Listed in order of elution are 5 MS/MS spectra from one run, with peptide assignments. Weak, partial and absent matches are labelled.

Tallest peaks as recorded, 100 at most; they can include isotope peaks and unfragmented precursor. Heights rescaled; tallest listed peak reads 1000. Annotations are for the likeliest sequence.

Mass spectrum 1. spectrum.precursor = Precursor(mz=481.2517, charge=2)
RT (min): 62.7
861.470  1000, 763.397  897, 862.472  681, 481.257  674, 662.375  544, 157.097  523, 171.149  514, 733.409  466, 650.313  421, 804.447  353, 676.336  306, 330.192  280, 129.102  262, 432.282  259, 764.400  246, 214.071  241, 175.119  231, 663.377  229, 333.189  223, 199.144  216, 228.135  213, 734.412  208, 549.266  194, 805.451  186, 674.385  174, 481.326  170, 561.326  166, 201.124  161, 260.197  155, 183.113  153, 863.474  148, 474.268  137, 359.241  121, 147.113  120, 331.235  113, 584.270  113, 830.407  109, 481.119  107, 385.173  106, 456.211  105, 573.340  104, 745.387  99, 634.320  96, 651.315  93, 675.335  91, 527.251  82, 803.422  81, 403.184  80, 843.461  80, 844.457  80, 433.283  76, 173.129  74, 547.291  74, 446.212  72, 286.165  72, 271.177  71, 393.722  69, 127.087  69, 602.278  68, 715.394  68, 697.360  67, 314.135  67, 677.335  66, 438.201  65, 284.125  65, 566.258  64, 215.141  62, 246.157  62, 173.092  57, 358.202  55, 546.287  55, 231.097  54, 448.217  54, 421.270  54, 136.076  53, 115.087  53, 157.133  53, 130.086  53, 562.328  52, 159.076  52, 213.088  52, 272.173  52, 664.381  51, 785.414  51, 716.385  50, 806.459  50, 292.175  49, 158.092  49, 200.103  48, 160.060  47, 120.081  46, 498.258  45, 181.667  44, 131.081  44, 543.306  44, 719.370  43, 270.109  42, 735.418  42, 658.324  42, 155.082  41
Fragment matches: a2 (131.081); y1-NH3 (158.092); b2 (159.076); y1 (175.119); y2 (246.157); b3-H2O (270.109); y3 (359.241); y4 (474.268); y5 (573.340); y6 (674.385); y7-H2O (785.414); y7 (803.422)
Best candidate: ASETVDIAR (prob. 90%)
Calculated mass: 960.4876 Da
Matched intensity: 8%
Cleavages seen: 7 of 8
From protein: DNA gyrase subunit A (gyrA, P9WG47)
Taxon: Mycobacterium tuberculosis
Probably co-isolated: VGAATETALK, 2+, precursor 480.77. Ions: y1 (147.113); b2 (157.097); b3 (228.135); y2 (260.197); y3 (331.235); y4 (432.282); y5 (561.326); y6 (662.375); y7 (733.409); y8 (804.447); y9 (861.470)

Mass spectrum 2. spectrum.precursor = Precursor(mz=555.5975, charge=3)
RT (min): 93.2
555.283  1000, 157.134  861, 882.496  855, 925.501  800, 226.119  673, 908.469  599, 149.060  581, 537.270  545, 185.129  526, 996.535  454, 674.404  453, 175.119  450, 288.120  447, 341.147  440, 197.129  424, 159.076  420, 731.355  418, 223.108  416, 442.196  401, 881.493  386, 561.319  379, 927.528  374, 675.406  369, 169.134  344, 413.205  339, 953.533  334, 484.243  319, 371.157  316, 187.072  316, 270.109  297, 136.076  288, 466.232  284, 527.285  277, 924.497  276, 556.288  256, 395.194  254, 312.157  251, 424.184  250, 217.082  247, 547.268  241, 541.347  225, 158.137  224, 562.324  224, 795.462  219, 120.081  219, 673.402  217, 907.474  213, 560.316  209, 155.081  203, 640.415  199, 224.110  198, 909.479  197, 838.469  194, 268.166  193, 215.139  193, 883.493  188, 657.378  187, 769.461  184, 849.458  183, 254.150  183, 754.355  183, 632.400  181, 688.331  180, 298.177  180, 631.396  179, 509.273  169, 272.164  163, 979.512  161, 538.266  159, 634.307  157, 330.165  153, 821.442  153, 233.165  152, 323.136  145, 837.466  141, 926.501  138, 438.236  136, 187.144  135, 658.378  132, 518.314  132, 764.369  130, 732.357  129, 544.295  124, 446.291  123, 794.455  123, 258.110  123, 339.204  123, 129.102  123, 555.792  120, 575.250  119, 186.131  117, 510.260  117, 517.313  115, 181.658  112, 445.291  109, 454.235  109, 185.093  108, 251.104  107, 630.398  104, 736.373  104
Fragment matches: immonium Y (136.076); y1 (175.119); y10-NH3++ (537.270); y5 (547.268); b5 (575.250); y6 (634.307); b6 (688.331); y7 (731.355); y7 M+1 (732.357)
Best candidate: APYENLM(ox)VPSPSMGR (prob. 90%)
Calculated mass: 1663.7698 Da
Matched intensity: 9%
Cleavages seen: 6 of 14
From protein: MPT51/MPB51 antigen (mpt51, P9WQN7)
Taxon: Mycobacterium tuberculosis
Probably co-isolated: ALSAEVAVVPR, 2+, precursor 556.33. Ions: b2 (185.129); b3 (272.164); y5 (541.347); y6 (640.415); y7 (769.461); y9 (927.528)

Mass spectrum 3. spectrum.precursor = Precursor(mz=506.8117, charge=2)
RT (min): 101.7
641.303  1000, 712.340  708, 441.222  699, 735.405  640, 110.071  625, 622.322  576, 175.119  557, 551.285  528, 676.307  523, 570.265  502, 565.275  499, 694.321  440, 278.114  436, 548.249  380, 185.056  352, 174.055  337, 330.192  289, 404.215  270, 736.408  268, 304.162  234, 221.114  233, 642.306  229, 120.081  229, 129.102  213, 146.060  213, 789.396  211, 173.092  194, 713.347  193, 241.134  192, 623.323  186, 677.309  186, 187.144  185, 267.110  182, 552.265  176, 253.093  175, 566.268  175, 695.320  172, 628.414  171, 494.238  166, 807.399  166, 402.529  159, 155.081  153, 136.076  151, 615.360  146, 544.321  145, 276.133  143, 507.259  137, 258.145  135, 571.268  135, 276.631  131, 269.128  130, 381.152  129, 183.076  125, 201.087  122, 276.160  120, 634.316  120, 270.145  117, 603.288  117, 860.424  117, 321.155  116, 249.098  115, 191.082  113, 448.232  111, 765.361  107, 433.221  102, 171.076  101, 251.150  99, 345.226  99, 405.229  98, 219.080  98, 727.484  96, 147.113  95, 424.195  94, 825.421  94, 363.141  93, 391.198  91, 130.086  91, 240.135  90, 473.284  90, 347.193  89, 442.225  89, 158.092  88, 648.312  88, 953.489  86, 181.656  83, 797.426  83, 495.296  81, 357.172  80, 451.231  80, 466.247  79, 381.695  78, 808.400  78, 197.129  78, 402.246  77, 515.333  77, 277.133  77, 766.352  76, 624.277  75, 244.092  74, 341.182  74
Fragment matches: y1-NH3 (158.092); y1 (175.119); a3 (258.145); y4 (402.246); y5 (515.333); y6 (628.414); y7 (727.484)
Best candidate: ADVVLLVGAR (prob. 90%)
Calculated mass: 1011.6077 Da
Matched intensity: 6%
Cleavages seen: 5 of 9
From protein: Probable oxalyl-CoA decarboxylase OxcA (oxcA, O53639)
Taxon: Mycobacterium tuberculosis
Probably co-isolated: EALHDQLAAEHER, 3+, precursor 506.91. Ions: b2 (201.087); y2 (304.162); y3 (441.222); b4 (451.231); y4 (570.265); y5 (641.303); b6 (694.321); y6 (712.340); b7 (807.399); y7 (825.421)

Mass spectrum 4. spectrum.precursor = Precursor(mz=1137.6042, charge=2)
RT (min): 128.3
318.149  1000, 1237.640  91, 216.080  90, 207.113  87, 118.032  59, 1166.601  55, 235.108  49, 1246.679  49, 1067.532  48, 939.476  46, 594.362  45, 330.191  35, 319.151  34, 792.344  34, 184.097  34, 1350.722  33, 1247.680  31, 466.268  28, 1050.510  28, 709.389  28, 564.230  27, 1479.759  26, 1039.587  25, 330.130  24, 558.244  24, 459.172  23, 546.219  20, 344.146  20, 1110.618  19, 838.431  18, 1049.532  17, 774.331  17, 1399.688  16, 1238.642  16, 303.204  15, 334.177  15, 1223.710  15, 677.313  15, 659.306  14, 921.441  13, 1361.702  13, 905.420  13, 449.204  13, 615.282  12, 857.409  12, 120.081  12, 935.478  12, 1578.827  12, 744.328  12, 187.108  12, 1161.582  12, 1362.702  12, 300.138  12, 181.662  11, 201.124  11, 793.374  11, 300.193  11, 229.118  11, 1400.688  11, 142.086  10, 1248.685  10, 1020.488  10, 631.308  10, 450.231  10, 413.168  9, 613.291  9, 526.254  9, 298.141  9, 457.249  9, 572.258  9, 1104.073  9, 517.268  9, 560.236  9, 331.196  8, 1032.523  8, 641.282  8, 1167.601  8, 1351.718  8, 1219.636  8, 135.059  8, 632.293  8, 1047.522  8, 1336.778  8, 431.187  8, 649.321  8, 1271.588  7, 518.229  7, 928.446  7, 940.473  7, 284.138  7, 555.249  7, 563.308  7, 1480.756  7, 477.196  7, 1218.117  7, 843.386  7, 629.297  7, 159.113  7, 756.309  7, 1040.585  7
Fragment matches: a2 (159.113); b2 (187.108); b3 (300.193); y4 (450.231); y5 (563.308); y11 (1246.679); y11 M+1 (1247.680); y11 M+2 (1248.685); y12 (1361.702); y12 M+1 (1362.702)
Best candidate: SVIIDGNTLDPTLQLMLSTSR (prob. 60%)

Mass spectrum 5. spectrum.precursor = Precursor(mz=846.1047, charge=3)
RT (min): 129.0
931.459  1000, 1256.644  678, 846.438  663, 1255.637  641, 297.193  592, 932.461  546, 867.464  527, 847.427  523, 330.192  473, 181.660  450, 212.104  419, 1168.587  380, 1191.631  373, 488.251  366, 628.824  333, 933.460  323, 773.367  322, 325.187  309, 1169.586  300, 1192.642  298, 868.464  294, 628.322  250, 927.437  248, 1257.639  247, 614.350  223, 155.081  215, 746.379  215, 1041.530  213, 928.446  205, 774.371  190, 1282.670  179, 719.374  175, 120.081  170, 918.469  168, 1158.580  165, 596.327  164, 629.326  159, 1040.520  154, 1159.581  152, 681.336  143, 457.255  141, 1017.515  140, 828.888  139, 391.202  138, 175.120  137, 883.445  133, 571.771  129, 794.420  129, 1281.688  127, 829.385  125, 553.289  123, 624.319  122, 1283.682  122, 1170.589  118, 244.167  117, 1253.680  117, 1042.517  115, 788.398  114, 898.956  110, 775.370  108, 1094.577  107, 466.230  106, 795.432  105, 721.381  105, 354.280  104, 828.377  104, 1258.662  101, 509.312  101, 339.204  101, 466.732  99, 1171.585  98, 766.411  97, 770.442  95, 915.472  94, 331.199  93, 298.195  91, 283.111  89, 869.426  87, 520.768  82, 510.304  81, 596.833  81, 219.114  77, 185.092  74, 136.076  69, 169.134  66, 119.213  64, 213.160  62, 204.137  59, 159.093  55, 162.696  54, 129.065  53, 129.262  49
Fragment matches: immonium F (120.081); b2 (185.092); internal PGG (212.104); y2 (244.167); internal GLPG (325.187); internal PGLA (339.204); y3 (391.202); y8++ (466.230); y8++ M+1 (466.732); b5 (488.251); internal PGLAGL (509.312); y12-CH4SO++ (596.327); y12-CH4SO++ M+1 (596.833); b7-H2O (624.319); y12++ (628.322); y12++ M+1 (628.824); y12++ M+2 (629.326); y6 (719.374); b8 (773.367); b8 M+1 (774.371); b8 M+2 (775.370); y8-CH4SO (867.464); y8-CH4SO M+1 (868.464); b10 (927.437); b10 M+1 (928.446); y8 (931.459); y8 M+1 (932.461); y8 M+2 (933.460); b11 (1040.520); y23-NH3++ (1094.577); y11 (1158.580); y11 M+1 (1159.581); b13 (1168.587); b13 M+1 (1169.586); b13 M+2 (1170.589); b13 M+3 (1171.585); y12-CH4SO (1191.631); y12-CH4SO M+1 (1192.642); a14 (1253.680); y12 (1255.637); y12 M+1 (1256.644); y12 M+2 (1257.639); b14 (1281.688)
Best candidate: SPFGVPGMPGLAGLPGGLPDLSQM(ox)PK (prob. 90%)
Calculated mass: 2535.2866 Da
Matched intensity: 59%
Cleavages seen: 12 of 25
From protein: Signal recognition particle protein (ffh, P9WGD7)
Taxon: Mycobacterium tuberculosis

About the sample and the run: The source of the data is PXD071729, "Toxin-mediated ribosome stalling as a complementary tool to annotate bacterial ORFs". Species: Mycobacterium tuberculosis H37Rv. The protease here was trypsin. Run on Orbitrap Eclipse.